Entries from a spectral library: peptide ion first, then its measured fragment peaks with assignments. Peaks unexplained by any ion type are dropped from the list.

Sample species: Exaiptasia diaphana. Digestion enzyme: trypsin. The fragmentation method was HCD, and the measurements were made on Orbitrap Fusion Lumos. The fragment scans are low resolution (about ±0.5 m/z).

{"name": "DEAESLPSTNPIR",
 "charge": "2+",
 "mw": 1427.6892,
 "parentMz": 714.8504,
 "mz": [175.16,217.09,245.11,270.16,298.16,316.19,368.21,385.24,427.20,445.22,499.30,514.25,532.30,600.41,687.41,767.45,784.51,785.47,897.63,898.65,984.61,985.61,1113.70,1114.61,1184.65],
 "intensity": [0.10,0.10,0.25,0.10,0.06,0.15,0.04,0.10,0.07,0.04,0.06,0.08,0.04,0.05,0.09,0.05,1.00,0.37,0.12,0.05,0.23,0.11,0.08,0.05,0.05],
 "annotation": ["y1","a2","b2","y2-H2O","b3-H2O","b3","y3-NH3","y3","b4-H2O","b4","y4","b5-H2O","b5","y5","y6","y7-NH3","y7","y7 isotope","y8","y8 isotope","y9","y9 isotope","y10","y10 isotope","y11"]}
P(correct): 0.99

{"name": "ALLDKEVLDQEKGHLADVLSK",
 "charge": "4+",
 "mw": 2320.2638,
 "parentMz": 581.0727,
 "mz": [129.17,147.13,157.11,185.10,234.20,347.22,446.29,534.31,561.26,632.37,633.41,637.46,675.56,713.28,720.62,769.48,777.17,788.85,826.48,882.49,890.96,939.56],
 "intensity": [0.43,0.19,1.00,0.58,0.31,0.20,0.21,0.13,0.22,0.33,0.14,0.60,0.39,0.99,0.49,0.25,0.43,0.25,0.20,0.20,0.13,0.25],
 "annotation": ["y1-H2O","y1","a2","b2","y2","y3","y4","y10 2+","y5","y6","y6 isotope","y17 3+","y18 3+","y19 3+","y13 2+ or b13 2+","b7","y14 2+","b14 2+","y15 2+","y8","y16 2+","y9"]}
P(correct): 0.99

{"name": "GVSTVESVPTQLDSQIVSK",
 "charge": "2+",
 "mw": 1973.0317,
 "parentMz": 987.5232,
 "mz": [129.13,147.12,157.09,234.17,244.15,327.18,333.23,345.24,426.32,444.27,446.31,555.37,642.34,661.43,776.43,889.49,1197.63,1198.64,1215.74,1216.71,1314.88,1401.84,1530.83],
 "intensity": [0.21,0.07,0.13,0.07,0.11,0.24,0.10,0.07,0.13,0.09,0.07,0.23,0.14,0.16,0.10,0.10,0.09,0.11,1.00,0.50,0.08,0.08,0.07],
 "annotation": ["a2 or y1-H2O","y1","b2","y2","b3","b4-H2O","y3","b4","b5-H2O","b5","y4","b6-H2O","b7-H2O","y6","y7","y8","y11-H2O","b12","y11","y11 isotope","y12","y13","y14"]}
P(correct): 0.99